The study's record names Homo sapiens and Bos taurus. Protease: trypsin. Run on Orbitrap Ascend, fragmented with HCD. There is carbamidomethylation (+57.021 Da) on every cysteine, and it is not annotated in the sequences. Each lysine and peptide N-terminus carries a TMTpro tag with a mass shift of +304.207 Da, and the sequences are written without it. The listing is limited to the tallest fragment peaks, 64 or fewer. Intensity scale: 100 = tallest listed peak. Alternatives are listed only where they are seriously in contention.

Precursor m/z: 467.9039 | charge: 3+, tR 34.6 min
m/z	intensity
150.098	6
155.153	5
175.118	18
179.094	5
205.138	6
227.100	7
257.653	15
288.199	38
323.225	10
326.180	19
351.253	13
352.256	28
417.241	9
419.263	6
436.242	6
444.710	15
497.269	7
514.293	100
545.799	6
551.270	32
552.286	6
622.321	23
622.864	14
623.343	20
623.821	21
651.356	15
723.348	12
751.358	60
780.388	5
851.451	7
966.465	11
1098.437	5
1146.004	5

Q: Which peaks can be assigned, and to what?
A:
| m/z | ion |
|---|---|
| 514.293 | y4+ |
| 751.358 | b4+ |
| 288.199 | y2+ |
| 551.270 | b2+ |
| 622.321 | b3+ |
| 326.180 | y5++ |
| 175.118 | y1+ |
| 444.710 | b5++ |
| 651.356 | y5+ |
| 257.653 | y4++ |
| 966.465 | y8+ |
| 417.241 | y3+ |
| 497.269 | y4-NH3+ |
| 851.451 | y7+ |
| 227.100 | int(PE) |
| 780.388 | y6+ |

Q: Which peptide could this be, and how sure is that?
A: MDAEHPELR
Confidence: high, 99%
Could also be: none

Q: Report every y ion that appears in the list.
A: y1, y2, y3, y4, y5, y6, y7 and y8.

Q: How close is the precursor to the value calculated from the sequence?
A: Calc. m/z 467.9087, error -10.3 ppm.

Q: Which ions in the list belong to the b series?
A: b2, b3, b4 and b5.

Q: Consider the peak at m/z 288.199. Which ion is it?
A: The m/z 288.199 peak is y2+, meaning the last 2 residues (LR), charge 1+.